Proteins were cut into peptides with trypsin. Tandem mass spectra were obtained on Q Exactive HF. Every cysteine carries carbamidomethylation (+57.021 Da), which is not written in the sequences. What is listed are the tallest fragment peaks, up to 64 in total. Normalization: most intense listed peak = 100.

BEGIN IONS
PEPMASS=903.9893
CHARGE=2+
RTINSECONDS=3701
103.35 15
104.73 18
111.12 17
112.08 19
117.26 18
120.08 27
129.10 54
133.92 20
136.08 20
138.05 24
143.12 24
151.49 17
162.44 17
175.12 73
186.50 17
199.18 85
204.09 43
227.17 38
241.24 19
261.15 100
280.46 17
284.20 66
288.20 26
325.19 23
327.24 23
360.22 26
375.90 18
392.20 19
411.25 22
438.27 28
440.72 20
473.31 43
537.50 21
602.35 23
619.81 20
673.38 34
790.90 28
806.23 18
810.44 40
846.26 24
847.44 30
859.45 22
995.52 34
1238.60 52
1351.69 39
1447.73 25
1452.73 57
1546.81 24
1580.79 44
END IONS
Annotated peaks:
y2	261.15
y3	360.22
y4	473.31
y5	602.35
y6	673.38
y7	810.44
y9	995.52
y11	1238.60
y11^2+	619.81
y12	1351.69
y13	1452.73
y15	1580.79
y15^2+	790.90
y16^2+	847.44
b2	227.17
b3	284.20
b14	1447.73
b15	1546.81
y1-H2O	129.10
b5-H2O	438.27
a2	199.18
Rank 1: ILGATIDQNAHAELVNK [high, 99%]
Modified residues: none; Calculated mass: 1805.9636 Da; Error: +0.3 ppm; Share of listed intensity explained: 58%; Backbone bonds with an ion: 13 of 16; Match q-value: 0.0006; Measured neutral mass: 1805.964 Da; Order not fixed by the main ion series: D7-Q8, N9-A10, N16-K17